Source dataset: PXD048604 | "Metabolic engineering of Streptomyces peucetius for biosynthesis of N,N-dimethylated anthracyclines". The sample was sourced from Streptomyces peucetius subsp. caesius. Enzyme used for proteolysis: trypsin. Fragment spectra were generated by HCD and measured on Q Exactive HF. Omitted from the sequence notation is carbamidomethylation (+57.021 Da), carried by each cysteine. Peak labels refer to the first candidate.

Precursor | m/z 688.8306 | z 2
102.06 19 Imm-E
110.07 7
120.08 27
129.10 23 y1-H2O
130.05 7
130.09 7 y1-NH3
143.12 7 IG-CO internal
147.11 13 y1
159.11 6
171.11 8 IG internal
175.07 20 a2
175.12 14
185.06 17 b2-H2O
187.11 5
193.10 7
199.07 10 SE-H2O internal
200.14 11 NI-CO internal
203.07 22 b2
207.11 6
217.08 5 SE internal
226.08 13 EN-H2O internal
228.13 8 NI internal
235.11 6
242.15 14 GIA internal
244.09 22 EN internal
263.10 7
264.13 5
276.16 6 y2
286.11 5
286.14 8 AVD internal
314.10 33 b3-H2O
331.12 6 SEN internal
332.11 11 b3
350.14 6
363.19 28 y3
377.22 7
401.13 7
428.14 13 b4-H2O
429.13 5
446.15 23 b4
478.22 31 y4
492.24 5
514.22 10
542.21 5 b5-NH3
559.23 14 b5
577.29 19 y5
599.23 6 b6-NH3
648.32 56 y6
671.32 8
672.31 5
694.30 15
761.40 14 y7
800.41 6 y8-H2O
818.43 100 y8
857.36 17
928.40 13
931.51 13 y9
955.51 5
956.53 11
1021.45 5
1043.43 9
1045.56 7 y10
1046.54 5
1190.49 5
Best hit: DSENIGIAVDSEK (0.99)
Mods: none
Formula: C56H93N15O25
Monoisotopic mass: 1375.6467 Da
Share of listed intensity explained: 72%
Bonds covered: 11 of 12
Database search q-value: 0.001
Observed mass: 1375.647 Da